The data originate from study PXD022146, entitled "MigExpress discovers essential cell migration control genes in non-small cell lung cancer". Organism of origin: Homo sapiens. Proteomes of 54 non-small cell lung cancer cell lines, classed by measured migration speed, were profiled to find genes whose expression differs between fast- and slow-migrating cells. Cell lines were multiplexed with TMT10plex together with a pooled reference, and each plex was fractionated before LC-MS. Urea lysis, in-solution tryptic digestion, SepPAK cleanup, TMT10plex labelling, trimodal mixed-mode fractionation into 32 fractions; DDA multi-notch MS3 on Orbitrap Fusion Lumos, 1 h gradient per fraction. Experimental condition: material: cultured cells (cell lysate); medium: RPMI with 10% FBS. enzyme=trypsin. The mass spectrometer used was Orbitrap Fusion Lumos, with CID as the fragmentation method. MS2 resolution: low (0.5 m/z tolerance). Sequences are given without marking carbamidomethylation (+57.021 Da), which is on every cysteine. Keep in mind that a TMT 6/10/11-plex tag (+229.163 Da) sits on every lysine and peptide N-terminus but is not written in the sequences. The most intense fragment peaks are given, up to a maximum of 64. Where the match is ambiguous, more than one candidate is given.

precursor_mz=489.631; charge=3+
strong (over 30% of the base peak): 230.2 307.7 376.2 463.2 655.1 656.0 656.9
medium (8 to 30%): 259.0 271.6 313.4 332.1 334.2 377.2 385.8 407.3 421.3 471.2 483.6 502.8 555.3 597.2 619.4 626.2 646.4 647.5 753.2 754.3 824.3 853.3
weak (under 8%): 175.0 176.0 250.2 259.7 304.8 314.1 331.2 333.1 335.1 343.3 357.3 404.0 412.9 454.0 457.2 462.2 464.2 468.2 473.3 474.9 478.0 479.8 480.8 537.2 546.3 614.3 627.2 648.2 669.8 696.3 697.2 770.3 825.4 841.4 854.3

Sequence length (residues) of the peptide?
Residues: 9.

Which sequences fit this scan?
LRDVGAYSK
Assignment confidence: 99%
Runners-up: -

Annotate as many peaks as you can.
307.7,b3^2+
343.3,b1
376.2,y1
377.2,y1 iso1
385.8,b5^2+
421.3,b6^2+
463.2,y2
464.2,y2 iso1
471.2,a2
483.6,precursor-H2O^3+
502.8,b7^2+
546.3,b8^2+
597.2,b3-NH3
614.3,b3
626.2,y3
627.2,y3 iso1
696.3,b4-NH3
697.2,y4
754.3,y5
770.3,b5
841.4,b6
853.3,y6
854.3,y6 iso1

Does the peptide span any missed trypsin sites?
Missed cleavage count: 1; located after R2.